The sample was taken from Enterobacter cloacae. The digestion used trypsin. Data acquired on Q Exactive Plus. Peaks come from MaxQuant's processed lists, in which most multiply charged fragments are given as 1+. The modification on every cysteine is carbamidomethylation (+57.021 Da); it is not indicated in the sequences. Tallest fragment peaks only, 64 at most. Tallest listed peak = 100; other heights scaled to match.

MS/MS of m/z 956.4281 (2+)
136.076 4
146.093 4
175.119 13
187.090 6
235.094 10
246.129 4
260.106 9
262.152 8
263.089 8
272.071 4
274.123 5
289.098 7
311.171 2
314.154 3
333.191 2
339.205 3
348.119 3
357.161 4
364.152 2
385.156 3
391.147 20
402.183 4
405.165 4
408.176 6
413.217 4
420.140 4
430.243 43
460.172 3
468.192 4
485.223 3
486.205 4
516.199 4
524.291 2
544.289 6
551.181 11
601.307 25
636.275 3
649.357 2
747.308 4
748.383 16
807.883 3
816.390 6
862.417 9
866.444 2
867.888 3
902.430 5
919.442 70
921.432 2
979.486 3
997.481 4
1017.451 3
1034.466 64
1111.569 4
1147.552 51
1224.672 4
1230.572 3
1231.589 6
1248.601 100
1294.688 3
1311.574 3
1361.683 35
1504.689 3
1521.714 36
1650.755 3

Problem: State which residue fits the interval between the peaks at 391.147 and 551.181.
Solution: A gap of 160.034 fits cysteine (C) with carbamidomethylation, residue mass 160.031.

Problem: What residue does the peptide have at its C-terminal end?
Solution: The residue is arginine (R).

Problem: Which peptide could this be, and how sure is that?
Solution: MMQCLTLDGNFGNPASR
Probability correct: 0.99
Alternative assignments: none

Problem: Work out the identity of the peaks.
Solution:
175.119 y1
262.152 y2
333.191 y3
430.243 y4
544.289 y5
601.307 y6
748.383 y7
862.417 y8
919.442 y9
1034.466 y10
1147.552 y11
1248.601 y12
1361.683 y13
1521.714 y14
263.089 b2
391.147 b3
551.181 b4
413.217 y4-NH3
1017.451 y10-NH3
1231.589 y12-NH3
1504.689 y14-NH3
816.390 y15-H2O++
747.308 b6-H2O
235.094 a2
246.129 internal-CL-CO
260.106 internal-MQ
274.123 internal-CL
289.098 internal-QC
402.183 internal-QCL
420.140 internal-MQC